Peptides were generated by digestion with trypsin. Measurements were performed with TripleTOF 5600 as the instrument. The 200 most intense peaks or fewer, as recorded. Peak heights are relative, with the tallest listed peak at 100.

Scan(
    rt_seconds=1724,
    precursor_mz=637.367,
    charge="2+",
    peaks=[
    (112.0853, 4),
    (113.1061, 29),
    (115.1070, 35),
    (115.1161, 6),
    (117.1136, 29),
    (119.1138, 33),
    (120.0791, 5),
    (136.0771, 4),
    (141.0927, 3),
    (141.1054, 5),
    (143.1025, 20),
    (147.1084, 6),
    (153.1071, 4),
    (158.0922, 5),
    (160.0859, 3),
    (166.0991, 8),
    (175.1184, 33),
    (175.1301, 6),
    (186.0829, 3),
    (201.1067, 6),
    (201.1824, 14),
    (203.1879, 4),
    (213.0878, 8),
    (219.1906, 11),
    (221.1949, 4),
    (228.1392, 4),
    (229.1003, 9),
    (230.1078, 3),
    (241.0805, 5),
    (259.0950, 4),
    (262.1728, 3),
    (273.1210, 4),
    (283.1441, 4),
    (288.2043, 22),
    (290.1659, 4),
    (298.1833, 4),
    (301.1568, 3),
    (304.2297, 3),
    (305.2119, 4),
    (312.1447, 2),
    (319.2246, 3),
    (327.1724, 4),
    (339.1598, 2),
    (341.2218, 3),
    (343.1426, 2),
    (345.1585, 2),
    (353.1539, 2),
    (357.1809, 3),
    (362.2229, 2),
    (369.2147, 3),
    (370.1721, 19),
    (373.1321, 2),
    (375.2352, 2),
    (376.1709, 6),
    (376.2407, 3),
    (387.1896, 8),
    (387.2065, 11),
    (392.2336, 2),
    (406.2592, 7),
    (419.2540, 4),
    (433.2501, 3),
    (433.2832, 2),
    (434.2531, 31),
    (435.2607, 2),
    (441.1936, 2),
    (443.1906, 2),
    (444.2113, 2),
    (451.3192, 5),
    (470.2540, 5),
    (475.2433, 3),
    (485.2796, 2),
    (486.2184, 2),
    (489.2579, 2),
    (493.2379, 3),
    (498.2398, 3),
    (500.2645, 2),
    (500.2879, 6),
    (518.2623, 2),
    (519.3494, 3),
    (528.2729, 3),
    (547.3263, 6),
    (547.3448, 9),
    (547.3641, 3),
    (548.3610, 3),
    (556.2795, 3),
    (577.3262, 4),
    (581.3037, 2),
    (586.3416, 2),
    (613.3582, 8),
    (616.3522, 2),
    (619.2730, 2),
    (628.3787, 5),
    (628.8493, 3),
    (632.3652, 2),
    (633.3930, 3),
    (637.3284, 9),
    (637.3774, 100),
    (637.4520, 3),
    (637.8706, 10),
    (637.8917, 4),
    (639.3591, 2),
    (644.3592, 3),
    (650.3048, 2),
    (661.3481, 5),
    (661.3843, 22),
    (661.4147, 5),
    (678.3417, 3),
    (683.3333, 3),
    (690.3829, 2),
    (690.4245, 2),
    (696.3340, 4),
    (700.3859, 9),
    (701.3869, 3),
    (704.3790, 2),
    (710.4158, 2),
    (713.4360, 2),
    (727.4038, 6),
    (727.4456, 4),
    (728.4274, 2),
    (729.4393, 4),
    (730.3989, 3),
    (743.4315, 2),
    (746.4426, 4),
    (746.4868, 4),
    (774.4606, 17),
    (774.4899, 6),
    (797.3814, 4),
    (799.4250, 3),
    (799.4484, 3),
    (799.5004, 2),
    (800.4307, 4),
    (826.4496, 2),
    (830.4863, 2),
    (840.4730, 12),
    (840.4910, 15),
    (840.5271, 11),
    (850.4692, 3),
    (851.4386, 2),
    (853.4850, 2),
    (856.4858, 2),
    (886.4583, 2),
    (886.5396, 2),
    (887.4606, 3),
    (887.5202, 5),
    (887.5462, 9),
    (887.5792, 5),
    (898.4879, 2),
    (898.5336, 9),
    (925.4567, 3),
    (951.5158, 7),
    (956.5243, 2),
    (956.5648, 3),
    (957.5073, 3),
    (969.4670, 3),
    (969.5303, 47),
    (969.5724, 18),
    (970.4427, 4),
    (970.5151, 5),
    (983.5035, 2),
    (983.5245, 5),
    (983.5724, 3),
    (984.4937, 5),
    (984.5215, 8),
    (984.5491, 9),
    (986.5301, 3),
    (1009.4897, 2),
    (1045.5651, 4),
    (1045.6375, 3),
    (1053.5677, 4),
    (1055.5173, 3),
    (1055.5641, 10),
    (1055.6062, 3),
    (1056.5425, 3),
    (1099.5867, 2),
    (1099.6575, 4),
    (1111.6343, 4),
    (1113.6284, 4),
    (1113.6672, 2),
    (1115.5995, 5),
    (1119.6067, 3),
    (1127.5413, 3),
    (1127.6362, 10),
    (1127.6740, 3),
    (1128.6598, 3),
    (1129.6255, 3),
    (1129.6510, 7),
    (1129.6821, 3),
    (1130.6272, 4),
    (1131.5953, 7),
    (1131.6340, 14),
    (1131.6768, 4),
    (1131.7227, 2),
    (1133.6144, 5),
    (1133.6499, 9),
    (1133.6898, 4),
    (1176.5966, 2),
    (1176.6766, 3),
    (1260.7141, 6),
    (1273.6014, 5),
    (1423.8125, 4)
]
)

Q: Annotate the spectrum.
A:
m/z 112.0853: imm. R-NH3
m/z 113.1061: reporter ion
m/z 115.1070: reporter ion
m/z 115.1161: reporter ion
m/z 117.1136: reporter ion
m/z 119.1138: reporter ion
m/z 158.0922: y1-NH3
m/z 175.1184: y1
m/z 273.1210: y2-NH3
m/z 298.1833: y5-H2O 2+
m/z 305.2119: intact tag
m/z 370.1721: y3-NH3
m/z 387.1896: y3
m/z 406.2592: a1
m/z 434.2531: b1
m/z 435.2607: b1 13C
m/z 500.2879: y4
m/z 519.3494: a2
m/z 547.3448: b2
m/z 613.3582: y5
m/z 628.3787: precursor-H2O 2+
m/z 628.8493: precursor-NH3 2+
m/z 633.3930: a3
m/z 644.3592: b3-NH3
m/z 661.3843: b3
m/z 727.4038: y6
m/z 774.4606: b4
m/z 840.4910: y7
m/z 887.5462: b5

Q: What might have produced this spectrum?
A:
- [iTRAQ8plex]-EINLLPDR (good, 90%)

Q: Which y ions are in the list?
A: y1, y3, y4, y5, y6 and y7.

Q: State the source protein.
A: Protein-serine/threonine kinase (PDK2, A0ABI7Z097), residues 67 to 74.